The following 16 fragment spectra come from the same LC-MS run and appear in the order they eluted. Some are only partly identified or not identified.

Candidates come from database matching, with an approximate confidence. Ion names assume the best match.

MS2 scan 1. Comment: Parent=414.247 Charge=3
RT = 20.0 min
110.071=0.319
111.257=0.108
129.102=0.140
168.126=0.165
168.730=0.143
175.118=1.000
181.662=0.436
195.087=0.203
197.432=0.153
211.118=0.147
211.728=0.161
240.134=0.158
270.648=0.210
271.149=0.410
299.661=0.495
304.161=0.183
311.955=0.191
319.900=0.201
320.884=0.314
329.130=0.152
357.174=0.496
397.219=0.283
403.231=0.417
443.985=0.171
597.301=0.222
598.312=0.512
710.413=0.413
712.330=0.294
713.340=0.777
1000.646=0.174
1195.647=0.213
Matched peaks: nothing assigned
Proposed sequence: no confident match

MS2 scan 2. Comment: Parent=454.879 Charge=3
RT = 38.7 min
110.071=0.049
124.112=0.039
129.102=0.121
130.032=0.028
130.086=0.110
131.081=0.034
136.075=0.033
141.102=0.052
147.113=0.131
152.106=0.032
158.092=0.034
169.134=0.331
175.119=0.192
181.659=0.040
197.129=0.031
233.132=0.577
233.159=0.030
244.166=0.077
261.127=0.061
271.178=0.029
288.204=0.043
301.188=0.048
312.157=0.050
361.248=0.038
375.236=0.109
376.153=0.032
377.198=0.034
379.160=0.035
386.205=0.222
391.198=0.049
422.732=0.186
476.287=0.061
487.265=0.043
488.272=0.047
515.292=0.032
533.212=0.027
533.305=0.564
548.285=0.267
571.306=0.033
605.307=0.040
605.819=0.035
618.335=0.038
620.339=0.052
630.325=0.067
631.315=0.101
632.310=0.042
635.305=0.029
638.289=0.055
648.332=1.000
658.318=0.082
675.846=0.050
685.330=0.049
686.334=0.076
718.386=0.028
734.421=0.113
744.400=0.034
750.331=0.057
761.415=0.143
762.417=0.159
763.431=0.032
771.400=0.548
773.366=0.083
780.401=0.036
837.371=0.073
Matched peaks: 175.119 y1; 638.289 y6; 158.092 y1-NH3; 110.071 immonium H; 136.075 immonium Y
Proposed sequence: HLATNGMGGDAYR, 30%
Probable co-eluting peptide: M[Oxidation]IDGTSLR/2 at m/z 454.73, with 261.127 b2; 288.204 y2; 375.236 y3; 376.153 b3; 533.305 y5; 648.332 y6; 761.415 y7

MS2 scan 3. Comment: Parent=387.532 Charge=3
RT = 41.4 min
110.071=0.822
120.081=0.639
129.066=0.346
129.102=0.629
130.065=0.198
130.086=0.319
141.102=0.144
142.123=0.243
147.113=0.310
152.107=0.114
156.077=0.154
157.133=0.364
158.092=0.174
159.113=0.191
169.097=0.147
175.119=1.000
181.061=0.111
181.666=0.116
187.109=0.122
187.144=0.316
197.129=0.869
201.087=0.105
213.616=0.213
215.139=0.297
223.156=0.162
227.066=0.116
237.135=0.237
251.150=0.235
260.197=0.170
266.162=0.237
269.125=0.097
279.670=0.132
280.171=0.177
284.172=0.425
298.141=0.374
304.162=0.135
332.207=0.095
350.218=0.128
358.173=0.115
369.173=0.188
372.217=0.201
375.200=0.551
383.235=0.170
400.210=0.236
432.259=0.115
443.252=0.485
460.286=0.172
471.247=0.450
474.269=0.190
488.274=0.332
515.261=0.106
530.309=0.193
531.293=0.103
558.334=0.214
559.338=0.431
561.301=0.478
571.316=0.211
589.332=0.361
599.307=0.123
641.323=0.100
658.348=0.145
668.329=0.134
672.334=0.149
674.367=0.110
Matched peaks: nothing assigned
Proposed sequence: not identified
Some peaks fit a peptide that may have been co-isolated: RGWAQSVAER/3 at m/z 387.20, with 175.119 y1; 304.162 y2; 375.200 y3; 400.210 b3; 471.247 b4; 474.269 y4; 561.301 y5; 599.307 b5

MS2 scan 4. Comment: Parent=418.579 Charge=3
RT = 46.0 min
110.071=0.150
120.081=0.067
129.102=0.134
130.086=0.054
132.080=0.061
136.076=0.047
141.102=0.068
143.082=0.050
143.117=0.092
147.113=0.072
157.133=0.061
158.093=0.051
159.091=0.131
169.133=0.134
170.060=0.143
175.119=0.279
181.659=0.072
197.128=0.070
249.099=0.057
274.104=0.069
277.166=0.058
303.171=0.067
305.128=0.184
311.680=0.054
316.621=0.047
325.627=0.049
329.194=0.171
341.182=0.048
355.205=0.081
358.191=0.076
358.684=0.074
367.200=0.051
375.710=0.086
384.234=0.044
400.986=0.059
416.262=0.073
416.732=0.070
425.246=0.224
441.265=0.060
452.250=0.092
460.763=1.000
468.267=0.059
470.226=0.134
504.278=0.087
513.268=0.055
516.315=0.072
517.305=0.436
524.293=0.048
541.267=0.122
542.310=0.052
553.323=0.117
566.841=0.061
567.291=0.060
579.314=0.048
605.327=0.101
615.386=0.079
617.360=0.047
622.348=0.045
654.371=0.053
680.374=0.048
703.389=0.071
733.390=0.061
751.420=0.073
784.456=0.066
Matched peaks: nothing assigned
Proposed sequence: unassigned

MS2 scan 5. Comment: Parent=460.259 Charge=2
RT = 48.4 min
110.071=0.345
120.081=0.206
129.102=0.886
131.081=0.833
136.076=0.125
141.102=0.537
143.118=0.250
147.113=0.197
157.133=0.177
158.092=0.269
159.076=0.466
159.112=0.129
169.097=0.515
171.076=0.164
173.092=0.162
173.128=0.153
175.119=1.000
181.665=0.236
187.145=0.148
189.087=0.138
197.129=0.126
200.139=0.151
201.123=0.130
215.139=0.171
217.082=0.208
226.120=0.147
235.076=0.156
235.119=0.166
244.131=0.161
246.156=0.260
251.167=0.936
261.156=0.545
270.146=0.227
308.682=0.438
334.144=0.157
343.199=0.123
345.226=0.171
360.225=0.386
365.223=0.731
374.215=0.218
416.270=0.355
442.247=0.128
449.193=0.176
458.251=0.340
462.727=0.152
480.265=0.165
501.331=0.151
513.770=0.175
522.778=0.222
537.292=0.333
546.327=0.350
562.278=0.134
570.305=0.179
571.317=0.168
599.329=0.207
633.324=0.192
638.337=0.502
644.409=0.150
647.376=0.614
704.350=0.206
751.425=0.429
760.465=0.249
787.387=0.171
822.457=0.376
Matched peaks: 175.119 y1; 246.156 y2; 480.265 y4; 374.215 y7++; 173.092 b2; 244.131 b3; 343.199 b4; 158.092 y1-NH3; 226.120 b3-H2O; 110.071 immonium H
Proposed sequence: TAAVPPHAR, 70%

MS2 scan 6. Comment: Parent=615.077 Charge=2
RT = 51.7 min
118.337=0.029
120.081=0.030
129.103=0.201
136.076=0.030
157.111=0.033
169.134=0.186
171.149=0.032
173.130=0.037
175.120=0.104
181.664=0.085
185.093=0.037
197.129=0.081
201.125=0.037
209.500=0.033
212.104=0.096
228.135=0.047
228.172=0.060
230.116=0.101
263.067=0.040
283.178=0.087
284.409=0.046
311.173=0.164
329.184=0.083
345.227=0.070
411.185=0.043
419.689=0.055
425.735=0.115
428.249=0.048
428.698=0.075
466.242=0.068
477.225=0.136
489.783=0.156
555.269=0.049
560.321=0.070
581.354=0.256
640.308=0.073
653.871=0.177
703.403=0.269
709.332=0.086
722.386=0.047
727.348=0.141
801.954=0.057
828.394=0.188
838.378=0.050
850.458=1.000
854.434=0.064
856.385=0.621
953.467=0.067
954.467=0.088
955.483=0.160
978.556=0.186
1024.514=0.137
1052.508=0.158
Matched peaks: nothing assigned
Proposed sequence: none found

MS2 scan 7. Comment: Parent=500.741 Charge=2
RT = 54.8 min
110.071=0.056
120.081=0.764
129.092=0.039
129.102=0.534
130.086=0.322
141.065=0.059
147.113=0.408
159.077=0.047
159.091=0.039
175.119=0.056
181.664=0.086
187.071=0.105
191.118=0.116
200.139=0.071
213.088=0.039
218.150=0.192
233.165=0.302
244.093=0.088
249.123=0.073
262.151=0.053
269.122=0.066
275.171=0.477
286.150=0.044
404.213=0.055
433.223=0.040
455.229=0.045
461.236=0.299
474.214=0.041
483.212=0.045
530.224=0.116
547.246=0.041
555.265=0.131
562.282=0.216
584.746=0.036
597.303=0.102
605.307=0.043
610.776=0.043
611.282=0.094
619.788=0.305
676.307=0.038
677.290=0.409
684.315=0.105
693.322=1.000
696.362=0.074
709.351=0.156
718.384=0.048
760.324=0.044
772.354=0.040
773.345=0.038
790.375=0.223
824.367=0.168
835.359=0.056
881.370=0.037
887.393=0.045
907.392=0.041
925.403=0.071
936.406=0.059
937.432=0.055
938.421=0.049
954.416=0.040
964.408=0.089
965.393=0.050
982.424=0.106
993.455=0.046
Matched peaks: nothing assigned
Proposed sequence: no peptide assigned

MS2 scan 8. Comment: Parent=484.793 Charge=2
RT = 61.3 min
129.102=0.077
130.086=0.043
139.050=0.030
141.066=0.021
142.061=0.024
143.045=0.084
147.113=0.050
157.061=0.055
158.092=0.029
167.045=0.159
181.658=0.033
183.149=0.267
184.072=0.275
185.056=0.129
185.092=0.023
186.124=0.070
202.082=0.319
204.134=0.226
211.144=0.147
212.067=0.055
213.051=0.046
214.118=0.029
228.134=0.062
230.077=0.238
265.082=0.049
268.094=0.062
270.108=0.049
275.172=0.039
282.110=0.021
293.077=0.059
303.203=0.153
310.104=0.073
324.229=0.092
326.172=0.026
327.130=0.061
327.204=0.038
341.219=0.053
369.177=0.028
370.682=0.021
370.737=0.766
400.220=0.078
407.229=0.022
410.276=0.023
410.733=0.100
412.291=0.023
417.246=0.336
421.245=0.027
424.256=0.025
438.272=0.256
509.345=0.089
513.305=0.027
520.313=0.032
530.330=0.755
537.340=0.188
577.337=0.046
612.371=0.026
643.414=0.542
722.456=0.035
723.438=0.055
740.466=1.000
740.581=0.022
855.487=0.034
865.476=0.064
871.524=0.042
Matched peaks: nothing assigned
Proposed sequence: not identified
Some peaks fit a peptide that may have been co-isolated: NDPLLNVGK/2 at m/z 485.27, with 147.113 y1; 204.134 y2; 230.077 b2; 303.203 y3; 327.130 b3; 417.246 y4; 530.330 y5; 643.414 y6; 740.466 y7

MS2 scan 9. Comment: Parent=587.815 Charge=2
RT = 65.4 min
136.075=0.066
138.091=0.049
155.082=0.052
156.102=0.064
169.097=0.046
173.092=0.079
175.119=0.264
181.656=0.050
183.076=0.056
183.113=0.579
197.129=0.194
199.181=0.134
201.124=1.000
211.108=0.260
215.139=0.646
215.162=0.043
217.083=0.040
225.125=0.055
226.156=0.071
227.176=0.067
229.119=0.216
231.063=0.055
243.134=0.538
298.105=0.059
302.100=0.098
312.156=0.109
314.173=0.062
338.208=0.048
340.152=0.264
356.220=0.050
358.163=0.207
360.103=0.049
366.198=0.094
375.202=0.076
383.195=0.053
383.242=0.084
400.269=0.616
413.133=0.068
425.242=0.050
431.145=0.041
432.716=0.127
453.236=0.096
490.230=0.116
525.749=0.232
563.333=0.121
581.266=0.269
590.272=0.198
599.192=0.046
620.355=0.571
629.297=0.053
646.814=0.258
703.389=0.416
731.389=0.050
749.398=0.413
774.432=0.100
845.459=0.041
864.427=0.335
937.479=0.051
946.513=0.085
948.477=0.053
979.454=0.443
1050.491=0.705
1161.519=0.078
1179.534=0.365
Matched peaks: 175.119 y1; 703.389 y6; 774.432 y7; 845.459 y8; 946.513 y9; 229.119 b2; 211.108 b2-H2O; 312.156 b3-H2O; 383.195 b4-H2O; 201.124 a2
Proposed sequence: EVTAAPFANVR, 90%
Monoisotopic mass: 1173.6142 Da | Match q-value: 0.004 | Protein: Conserved protein (Rv0862c, O53874)
Probable co-eluting peptide: EVEILEADDEGYPKR/3 at m/z 588.29, with 358.163 b3; 400.269 y3; 563.333 y4; 620.355 y5; 749.398 y6; 864.427 y7; 979.454 y8; 1050.491 y9; 1179.534 y10

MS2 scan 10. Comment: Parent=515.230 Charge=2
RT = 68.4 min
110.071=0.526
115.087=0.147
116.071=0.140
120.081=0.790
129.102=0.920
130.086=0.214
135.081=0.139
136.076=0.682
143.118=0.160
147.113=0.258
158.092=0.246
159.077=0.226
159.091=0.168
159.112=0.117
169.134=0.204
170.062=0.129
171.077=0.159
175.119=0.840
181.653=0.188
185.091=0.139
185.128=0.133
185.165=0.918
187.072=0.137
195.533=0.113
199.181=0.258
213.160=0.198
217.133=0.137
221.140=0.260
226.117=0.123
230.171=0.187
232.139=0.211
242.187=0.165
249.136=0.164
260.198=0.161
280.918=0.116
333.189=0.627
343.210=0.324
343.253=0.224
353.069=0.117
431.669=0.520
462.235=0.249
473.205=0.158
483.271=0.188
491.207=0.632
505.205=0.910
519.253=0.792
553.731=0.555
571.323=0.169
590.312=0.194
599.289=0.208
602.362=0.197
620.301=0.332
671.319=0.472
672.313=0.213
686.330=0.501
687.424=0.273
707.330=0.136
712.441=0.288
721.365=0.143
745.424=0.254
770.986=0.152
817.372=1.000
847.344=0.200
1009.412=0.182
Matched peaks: nothing assigned
Proposed sequence: unassigned

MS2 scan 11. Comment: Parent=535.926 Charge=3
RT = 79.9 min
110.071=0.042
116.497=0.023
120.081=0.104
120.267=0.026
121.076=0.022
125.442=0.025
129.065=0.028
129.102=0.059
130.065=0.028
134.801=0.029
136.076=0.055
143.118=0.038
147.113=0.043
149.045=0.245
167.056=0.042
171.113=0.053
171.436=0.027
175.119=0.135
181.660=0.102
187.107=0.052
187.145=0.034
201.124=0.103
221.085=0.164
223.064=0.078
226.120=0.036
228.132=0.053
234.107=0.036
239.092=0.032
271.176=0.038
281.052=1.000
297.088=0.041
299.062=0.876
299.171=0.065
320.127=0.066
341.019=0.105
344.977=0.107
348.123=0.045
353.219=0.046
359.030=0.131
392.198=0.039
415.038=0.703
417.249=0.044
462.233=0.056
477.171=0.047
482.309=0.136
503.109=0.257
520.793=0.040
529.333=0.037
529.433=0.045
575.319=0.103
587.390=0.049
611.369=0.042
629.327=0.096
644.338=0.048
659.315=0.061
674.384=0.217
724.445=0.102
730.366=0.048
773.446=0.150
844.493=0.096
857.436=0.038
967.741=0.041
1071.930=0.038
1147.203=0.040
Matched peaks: nothing assigned
Proposed sequence: unidentified

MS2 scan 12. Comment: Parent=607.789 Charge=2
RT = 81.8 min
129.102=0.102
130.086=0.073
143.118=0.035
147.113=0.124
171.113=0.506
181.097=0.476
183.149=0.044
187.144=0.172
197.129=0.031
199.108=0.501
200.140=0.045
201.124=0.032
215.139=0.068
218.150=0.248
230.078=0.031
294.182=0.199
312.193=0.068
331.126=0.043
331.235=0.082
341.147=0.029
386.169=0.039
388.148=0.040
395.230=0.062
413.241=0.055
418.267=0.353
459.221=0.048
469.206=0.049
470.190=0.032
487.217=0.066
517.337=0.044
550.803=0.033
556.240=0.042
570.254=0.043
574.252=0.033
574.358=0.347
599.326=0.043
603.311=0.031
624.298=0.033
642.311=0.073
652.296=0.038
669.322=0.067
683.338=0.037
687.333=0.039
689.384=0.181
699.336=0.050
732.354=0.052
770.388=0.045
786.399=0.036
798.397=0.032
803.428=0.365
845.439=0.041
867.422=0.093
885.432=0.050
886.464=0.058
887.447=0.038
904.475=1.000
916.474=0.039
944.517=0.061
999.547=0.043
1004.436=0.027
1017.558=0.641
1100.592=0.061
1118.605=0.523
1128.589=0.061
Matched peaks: nothing assigned
Proposed sequence: not identified

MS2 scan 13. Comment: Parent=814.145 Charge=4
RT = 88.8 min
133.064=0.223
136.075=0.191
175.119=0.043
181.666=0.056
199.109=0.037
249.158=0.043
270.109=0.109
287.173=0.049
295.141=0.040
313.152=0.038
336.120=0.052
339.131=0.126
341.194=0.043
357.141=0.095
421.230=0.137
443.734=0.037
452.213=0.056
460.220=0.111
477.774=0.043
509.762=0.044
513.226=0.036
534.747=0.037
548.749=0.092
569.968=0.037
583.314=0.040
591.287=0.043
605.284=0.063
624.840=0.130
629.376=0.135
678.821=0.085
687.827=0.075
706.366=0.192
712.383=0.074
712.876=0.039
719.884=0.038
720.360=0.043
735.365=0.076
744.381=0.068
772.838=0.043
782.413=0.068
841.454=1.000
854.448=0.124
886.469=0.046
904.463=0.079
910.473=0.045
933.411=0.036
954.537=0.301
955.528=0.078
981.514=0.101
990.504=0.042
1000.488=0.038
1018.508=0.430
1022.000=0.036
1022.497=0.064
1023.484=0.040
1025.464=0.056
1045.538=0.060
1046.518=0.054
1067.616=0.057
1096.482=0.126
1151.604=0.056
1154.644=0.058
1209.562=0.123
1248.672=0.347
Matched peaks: nothing assigned
Proposed sequence: none found
Some peaks fit a peptide that may have been co-isolated: AIAHQANPTNPGDSLLPDVQNLR/3 at m/z 814.43, with 175.119 y1; 629.376 y5; 706.366 b7; 841.454 y7; 904.463 b9; 954.537 y8; 1018.508 b10; 1067.616 y9

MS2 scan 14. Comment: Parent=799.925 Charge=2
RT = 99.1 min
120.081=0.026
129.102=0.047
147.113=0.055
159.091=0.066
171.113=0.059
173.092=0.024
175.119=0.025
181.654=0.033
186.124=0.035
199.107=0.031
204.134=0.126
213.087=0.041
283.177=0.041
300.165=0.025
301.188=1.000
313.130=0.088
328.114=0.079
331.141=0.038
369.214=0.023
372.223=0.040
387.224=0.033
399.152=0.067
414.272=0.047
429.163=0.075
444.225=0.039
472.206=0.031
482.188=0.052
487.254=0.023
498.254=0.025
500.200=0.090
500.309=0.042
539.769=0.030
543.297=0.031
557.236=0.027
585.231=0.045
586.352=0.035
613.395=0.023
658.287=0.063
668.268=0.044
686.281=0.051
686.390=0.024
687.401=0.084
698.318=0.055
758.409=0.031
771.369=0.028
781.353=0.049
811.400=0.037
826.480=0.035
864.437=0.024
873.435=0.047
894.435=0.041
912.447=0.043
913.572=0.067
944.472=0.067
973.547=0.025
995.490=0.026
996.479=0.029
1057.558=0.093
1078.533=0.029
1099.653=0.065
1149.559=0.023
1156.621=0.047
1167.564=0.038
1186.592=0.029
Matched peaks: 147.113 y1; 414.272 y4; 586.352 y6; 129.102 y1-H2O; 995.490 b9-H2O; 996.479 b9-NH3; 1167.564 b11-H2O; 159.091 immonium W
Proposed sequence: APIGWNMKDATPVAK, 35%

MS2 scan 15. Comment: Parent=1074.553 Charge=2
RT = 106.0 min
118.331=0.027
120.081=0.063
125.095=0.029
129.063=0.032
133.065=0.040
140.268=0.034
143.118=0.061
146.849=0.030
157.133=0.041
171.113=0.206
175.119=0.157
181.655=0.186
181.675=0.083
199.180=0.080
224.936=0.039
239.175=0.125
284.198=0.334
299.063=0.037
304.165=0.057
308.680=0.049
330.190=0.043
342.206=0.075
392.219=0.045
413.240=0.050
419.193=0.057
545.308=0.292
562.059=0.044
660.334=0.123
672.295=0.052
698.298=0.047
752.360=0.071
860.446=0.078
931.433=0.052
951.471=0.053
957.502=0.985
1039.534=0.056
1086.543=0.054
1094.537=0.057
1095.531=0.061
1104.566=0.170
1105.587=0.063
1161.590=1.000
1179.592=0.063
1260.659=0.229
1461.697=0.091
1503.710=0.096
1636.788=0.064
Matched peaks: nothing assigned
Proposed sequence: no reliable match

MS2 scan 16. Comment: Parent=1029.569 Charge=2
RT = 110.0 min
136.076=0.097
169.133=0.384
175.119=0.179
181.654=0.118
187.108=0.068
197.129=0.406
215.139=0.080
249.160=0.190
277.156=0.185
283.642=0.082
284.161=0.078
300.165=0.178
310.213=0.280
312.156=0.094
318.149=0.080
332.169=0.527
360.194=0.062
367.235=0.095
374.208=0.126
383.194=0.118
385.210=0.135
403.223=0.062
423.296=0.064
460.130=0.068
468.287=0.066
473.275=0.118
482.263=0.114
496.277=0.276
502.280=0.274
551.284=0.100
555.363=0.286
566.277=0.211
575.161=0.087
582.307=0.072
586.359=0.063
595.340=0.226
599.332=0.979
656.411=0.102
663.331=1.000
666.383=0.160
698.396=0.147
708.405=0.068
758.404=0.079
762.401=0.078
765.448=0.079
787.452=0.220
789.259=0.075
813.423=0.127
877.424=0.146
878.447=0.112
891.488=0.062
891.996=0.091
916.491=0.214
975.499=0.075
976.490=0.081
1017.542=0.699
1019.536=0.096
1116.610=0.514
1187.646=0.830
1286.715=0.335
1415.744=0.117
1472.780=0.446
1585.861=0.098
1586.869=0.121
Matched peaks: nothing assigned
Proposed sequence: no peptide assigned

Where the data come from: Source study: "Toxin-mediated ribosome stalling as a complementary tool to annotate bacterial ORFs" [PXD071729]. Organism: Mycobacterium tuberculosis H37Rv. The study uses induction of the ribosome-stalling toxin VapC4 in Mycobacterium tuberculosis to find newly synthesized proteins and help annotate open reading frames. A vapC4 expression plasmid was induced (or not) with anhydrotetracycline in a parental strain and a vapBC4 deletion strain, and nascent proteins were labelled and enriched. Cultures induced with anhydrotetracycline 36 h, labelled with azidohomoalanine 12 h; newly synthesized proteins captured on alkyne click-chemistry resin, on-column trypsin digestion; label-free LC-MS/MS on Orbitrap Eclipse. For digestion, trypsin was used. Spectra from Orbitrap Eclipse.